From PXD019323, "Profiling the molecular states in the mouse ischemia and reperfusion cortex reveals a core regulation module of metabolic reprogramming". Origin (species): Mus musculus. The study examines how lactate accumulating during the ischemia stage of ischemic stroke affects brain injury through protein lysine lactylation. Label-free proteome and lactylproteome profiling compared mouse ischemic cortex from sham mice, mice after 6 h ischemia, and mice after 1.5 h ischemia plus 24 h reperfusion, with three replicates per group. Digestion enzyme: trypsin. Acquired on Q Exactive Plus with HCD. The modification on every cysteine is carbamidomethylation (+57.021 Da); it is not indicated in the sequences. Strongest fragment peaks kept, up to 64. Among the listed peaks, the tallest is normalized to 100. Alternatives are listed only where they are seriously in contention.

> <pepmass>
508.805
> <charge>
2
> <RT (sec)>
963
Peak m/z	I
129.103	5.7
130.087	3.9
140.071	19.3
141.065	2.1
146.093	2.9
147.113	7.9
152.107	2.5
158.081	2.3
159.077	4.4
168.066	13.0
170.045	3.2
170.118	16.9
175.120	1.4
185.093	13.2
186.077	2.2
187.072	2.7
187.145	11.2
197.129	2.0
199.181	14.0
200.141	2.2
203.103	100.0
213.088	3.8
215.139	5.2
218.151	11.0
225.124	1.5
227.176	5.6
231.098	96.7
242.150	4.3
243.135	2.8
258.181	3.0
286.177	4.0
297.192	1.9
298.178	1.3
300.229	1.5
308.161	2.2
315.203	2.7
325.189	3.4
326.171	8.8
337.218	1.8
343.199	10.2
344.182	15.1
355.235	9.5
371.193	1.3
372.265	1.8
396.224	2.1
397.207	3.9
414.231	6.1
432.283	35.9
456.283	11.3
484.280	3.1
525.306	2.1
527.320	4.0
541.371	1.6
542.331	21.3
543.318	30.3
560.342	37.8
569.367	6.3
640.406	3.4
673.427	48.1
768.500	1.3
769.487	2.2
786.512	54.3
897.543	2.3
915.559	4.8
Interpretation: TELIQK[hydroxyisobutyryl]AK, fairly confident
Modified residues: hydroxyisobutyrylation on K6; Intensity explained: 81%; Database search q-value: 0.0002; Source protein: 14-3-3 protein theta (Ywhaq, P68254); Residues: 4-11; Precursor neutral mass: 1015.595 Da; Order not shown by the fragments: none
Fragment matches: y1-H2O 129.103, y1-NH3 130.087, y1 147.113, internal LI-CO 199.181, y2-H2O 200.141, a2 203.103, b2-H2O 213.088, internal EL-CO 215.139, y2 218.151, internal EL-H2O 225.124, internal LI 227.176, b2 231.098, internal IQ 242.150, internal EL 243.135, internal K[hydroxyisobutyryl]A-CO 258.181, internal K[hydroxyisobutyryl]A 286.177, internal QK[hydroxyisobutyryl]-CO 315.203, b3-H2O 326.171, y5^2 337.218, internal QK[hydroxyisobutyryl] 343.199, b3 344.182, internal LIQ 355.235, y3 432.283, internal IQK[hydroxyisobutyryl] 456.283, internal ELIQ 484.280, internal IQK[hydroxyisobutyryl]A 527.320, y4-H2O 542.331, y4-NH3 543.318, y4 560.342, internal LIQK[hydroxyisobutyryl] 569.367, y5 673.427, y6-NH3 769.487, y6 786.512, y7-H2O 897.543, y7 915.559